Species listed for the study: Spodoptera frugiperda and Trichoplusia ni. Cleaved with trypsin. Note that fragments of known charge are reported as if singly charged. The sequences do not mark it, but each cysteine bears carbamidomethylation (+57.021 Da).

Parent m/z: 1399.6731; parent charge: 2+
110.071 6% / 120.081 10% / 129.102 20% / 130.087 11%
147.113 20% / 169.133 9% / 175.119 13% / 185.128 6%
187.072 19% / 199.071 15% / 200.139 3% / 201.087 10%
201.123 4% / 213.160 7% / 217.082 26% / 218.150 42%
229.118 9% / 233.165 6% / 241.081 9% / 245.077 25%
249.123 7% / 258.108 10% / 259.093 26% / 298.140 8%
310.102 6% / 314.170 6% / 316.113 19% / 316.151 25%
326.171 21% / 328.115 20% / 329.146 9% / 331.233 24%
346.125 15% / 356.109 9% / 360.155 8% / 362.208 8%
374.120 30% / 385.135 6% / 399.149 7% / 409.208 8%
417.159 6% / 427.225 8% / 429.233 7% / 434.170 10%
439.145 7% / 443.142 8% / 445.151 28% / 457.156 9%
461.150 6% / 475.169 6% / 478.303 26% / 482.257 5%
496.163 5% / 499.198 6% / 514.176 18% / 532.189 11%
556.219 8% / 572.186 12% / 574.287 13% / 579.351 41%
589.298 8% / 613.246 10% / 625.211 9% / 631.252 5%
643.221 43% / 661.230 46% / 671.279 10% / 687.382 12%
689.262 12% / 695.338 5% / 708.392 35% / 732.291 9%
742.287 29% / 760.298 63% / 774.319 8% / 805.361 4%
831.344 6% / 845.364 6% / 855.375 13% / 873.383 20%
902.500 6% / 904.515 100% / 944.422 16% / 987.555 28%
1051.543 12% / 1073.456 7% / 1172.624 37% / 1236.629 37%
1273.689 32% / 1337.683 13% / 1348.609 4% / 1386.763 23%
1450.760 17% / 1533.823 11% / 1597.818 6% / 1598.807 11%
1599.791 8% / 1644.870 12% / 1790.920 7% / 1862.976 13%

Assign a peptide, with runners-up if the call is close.
1. ADEESEVIAEQFLTGQM[Oxidation]PVETFIAK: 0.99

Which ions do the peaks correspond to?
147.113 = y1 +K | 218.150 = y2 +A | 331.233 = y3 +I | 478.303 = y4 +F | 579.351 = y5 +T | 708.392 = y6 +E | 904.515 = y8 +PV | 1051.543 = y9 +M[Oxidation] | 1236.629 = y11 +GQ | 1337.683 = y12 +T | 1450.760 = y13 +L | 1597.818 = y14 +F | 187.072 = b2 +AD | 316.113 = b3 +E | 445.151 = b4 +E | 532.189 = b5 +S | 661.230 = b6 +E | 760.298 = b7 +V | 873.383 = b8 +I | 944.422 = b9 +A | 1073.456 = b10 +E | 129.102 = y1-18 | 130.087 = y1-17 | 200.139 = y2-18 | 201.123 = y2-17 | 987.555 = y9-64 | 1172.624 = y11-64 | 1386.763 = y13-64 | 1533.823 = y14-64 | 514.176 = b5-18 | 643.221 = b6-18 | 742.287 = b7-18 | 855.375 = b8-18 | 417.159 = a4 | 185.128 = int(IA) | 199.071 = int(ES-18) | 201.087 = int(AE) | 213.160 = int(VI) | 217.082 = int(ES) | 229.118 = int(EV) | 241.081 = int(EE-18) | 245.077 = int(DE) | 249.123 = int(TF) | 258.108 = int(EQ) | 259.093 = int(EE) | 298.140 = int(SEV-18) | 314.170 = int(IAE) | 316.151 = int(SEV) | 326.171 = int(PVE) | 328.115 = int(EES-18) | 329.146 = int(AEQ) | 346.125 = int(EES) | 356.109 = int(DEE-18) | 362.208 = int(FLT) | 374.120 = int(DEE) | 429.233 = int(SEVI) | 434.170 = int(TGQM[Oxidation]) | 461.150 = int(DEES) | 475.169 = int(EESE) | 574.287 = int(PVETF) | 120.081 = Imm-F

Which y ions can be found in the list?
y1, y2, y3, y4, y5, y6, y8, y9, y11, y12, y13 and y14.

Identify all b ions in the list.
b2, b3, b4, b5, b6, b7, b8, b9 and b10.